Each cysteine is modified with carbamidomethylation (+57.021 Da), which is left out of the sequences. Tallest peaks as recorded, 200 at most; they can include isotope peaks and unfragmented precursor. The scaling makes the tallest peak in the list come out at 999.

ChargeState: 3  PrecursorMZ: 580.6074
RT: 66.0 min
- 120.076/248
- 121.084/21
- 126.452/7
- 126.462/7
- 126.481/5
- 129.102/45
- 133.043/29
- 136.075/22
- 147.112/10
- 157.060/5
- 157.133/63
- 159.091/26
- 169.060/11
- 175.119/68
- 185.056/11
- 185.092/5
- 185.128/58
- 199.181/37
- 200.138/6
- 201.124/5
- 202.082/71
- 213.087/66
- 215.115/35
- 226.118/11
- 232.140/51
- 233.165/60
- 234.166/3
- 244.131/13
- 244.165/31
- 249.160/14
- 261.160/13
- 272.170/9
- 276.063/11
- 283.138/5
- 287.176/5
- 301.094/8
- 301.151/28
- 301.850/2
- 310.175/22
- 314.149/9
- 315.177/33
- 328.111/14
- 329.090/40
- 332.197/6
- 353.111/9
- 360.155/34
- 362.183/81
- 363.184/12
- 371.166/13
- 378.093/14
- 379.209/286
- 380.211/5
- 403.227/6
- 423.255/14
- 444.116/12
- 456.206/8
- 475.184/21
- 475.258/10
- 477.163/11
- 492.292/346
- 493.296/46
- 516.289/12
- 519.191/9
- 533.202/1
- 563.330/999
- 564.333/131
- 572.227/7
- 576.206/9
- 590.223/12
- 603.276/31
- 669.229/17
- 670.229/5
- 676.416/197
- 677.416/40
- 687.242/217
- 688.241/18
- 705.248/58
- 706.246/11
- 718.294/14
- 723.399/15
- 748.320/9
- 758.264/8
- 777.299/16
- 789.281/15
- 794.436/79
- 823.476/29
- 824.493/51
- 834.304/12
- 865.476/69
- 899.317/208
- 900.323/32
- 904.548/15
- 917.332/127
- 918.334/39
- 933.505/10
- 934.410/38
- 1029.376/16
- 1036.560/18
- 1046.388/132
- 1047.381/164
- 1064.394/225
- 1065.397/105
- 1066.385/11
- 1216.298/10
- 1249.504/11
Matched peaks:
- y1 +R, 175.119
- y2 +G, 232.140
- y3 +F, 379.209
- y4 +I, 492.292
- y5 +A, 563.330
- y6 +I, 676.416
- y7 +F, 823.476
- b5, 590.223
- b6 +D, 705.248
- b8 +PD, 917.332
- b9 +F, 1064.394
- y2-NH3, 215.115
- y3-NH3, 362.183
- b2-H2O, 169.060
- b3-H2O, 329.090
- b4-H2O, 444.116
- b6-H2O, 687.242
- b8-H2O, 899.317
- b9-H2O, 1046.388
- b9-NH3, 1047.381
- internal-IA-CO, 157.133
- internal-DP-CO, 185.092
- internal-IA, 185.128
- internal-DP, 213.087
- internal-FI-CO, 233.165
- internal-DK, 244.131
- internal-FI, 261.160
- internal-CD, 276.063
- internal-DPD, 328.111
- internal-FIA, 332.197
- internal-PDF, 360.155
- internal-DKDP, 456.206
- internal-DPDF, 475.184
- imm C(cam), 133.043
- internal-FI-CO isotope, 234.166
- y3-NH3 isotope, 363.184
- y3 isotope, 380.211
- y4 isotope, 493.296
- y5 isotope, 564.333
- y6 isotope, 677.416
- b6-H2O isotope, 688.241
- b6 isotope, 706.246
- b8-H2O isotope, 900.323
- b8 isotope, 918.334
- b9 isotope, 1065.397
Putative peptide: EGCDKDPDFIAIFGR
How sure: 99%
Runners-up: none in contention
Calculated monoisotopic mass: 1738.7985 Da; Error: +1.1 ppm; Backbone bonds with an ion: 9 of 14; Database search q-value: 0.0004; From protein: Uncharacterized protein (SMACR_05495, A0A8S8ZTU5); Taxon: Sordaria macrospora; Cleavage: one end was not made by the enzyme

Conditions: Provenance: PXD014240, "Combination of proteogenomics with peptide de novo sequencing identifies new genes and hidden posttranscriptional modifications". In terms of species, the sample is from Sordaria macrospora. Sample conditions: strain: R19027 (wild type); genotype: wild type; genome: PRJNA391581; material: mycelium; time: 7 days; medium: BMM liquid medium; method: trypsin digestion, pH 8. Proteins were proteolysed with trypsin.